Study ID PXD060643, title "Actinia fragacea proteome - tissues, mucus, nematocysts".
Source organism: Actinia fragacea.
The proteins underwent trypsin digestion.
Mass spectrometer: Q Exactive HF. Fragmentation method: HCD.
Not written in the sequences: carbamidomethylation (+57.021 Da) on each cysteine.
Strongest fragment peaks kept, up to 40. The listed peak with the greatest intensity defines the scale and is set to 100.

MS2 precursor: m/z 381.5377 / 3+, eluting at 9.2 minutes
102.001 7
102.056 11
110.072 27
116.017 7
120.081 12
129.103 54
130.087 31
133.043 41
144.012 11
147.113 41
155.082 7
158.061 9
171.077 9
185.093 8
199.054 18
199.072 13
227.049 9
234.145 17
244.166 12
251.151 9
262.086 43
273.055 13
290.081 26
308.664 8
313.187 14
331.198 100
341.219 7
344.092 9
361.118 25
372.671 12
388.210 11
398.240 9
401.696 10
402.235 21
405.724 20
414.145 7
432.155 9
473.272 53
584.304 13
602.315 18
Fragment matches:
- y1-H2O, 129.103
- y1, 147.113
- y1-NH3, 130.087
- imm(H), 110.072
- y2, 244.166
- b3, 388.210
- imm(E), 102.056
- b7²⁺, 401.696
- y4, 398.240
- b2, 251.151
- b5²⁺, 308.664
- y3, 341.219
Matches:
1. LHHLDEGPPK: 99%
Theoretical neutral mass: 1141.5880 Da | Matched intensity: 29% | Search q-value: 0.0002 | Source protein: Pyruvate dehydrogenase E1 component subunit alpha (LOC116294308, A0A6P8HRK4) | Position in protein: 46-55 | Neutral mass: 1141.591 Da